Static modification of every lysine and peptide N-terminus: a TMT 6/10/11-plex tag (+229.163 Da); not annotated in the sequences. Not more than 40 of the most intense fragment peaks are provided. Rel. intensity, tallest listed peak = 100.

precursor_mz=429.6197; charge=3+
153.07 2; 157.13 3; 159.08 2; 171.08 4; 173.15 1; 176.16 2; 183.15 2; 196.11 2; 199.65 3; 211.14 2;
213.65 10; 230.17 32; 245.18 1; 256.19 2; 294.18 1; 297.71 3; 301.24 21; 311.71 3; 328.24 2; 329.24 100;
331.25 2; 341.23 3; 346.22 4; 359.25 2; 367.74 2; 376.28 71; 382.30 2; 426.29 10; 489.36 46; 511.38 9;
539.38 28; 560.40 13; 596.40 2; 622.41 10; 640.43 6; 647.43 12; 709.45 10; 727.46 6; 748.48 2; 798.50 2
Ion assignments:
  159.08 internal SA
  183.15 internal PL-CO
  211.14 internal PL
  230.17 whole tag
  245.18 y2++
  301.24 a1
  329.24 b1
  359.25 y1-NH3
  376.28 y1
  426.29 b2
  489.36 y2
  511.38 a3
  539.38 b3
  560.40 y3
  622.41 b4-H2O
  640.43 b4
  647.43 y4
  709.45 b5-H2O
  727.46 b5
  748.48 y5
  798.50 b6
Rank 1: VPLTSALK (near certain)
Modified residues: only the fixed ones
Chemical formula: C54[13C]8H109N11[15N]2O15
Theoretical neutral mass: 1285.8375 Da
Error: -0.2 ppm
Share of listed intensity explained: 88%
Bonds covered: 7 of 7
Protein's organism: Drosophila melanogaster
Residues whose order the peaks leave open: none

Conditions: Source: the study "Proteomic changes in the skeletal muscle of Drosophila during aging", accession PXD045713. Source organism: Drosophila melanogaster. Peptides were produced with trypsin as the protease. Fragmentation: HCD; instrument: Orbitrap Fusion.